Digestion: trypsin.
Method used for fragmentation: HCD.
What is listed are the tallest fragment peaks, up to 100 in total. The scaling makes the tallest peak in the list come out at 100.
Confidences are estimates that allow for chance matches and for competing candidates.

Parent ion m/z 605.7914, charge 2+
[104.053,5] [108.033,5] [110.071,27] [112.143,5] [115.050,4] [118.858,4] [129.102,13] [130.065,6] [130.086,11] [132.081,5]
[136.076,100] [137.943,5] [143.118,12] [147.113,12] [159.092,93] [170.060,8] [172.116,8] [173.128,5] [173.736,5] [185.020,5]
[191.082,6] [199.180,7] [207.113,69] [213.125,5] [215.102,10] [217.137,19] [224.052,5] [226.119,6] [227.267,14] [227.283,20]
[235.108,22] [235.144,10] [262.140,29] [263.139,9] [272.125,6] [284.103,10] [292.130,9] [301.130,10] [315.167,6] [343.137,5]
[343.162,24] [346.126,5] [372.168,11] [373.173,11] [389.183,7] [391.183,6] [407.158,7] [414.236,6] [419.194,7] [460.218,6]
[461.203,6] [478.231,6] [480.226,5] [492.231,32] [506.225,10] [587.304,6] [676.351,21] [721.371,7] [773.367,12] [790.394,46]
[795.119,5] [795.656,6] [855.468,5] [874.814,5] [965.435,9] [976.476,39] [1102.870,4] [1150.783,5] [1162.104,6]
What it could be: {"AYWNALTEDK": "99%"}
Modified residues: none; Theoretical neutral mass: 1209.5666 Da; Error: +1.4 ppm; Explained intensity: 59%; Bond coverage: 7 of 9; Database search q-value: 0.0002; Neutral mass: 1209.568 Da; Order not shown by the fragments: A1-Y2, A5-L6
Ion assignments: y1 (147.113), y2 (262.140), y3 (391.183), y4 (492.231), y6 (676.351), y7 (790.394), y8 (976.476), b2 (235.108), y1-H2O (129.102), y1-NH3 (130.086), y3-H2O (373.173), y5-H2O (587.304), y7-NH3 (773.367), y8-NH3²⁺ (480.226), a2 (207.113), int(WN) (301.130), int(TED) (346.126), int(WNA) (372.168), Y immonium (136.076), W immonium (159.092)